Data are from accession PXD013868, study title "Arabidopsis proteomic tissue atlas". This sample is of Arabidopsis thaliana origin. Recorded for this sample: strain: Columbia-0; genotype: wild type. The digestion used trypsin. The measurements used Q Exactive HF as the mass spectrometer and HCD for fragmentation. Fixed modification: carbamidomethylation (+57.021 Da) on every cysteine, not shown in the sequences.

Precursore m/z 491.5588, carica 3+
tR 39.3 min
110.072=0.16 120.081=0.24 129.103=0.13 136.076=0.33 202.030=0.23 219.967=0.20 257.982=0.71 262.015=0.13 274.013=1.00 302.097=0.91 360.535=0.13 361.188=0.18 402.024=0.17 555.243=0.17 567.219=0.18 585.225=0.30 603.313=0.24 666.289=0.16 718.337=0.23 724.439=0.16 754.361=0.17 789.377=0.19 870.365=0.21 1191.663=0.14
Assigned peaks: {"585.225": "b6", "603.313": "y5", "718.337": "y6", "870.365": "b9", "789.377": "y7", "567.219": "b6-H2O", "361.188": "y3", "666.289": "b7-H2O", "110.072": "imm H"}
Proposed peptides:
1. THGDSSVADIEEGR [0.90]
Mods: none
Molecular formula: C58H93N19O26
Monoisotopic mass: 1471.6539 Da
Intensity explained: 28%
Bond coverage: 5 of 13
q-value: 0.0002
Precursor neutral mass: 1471.655 Da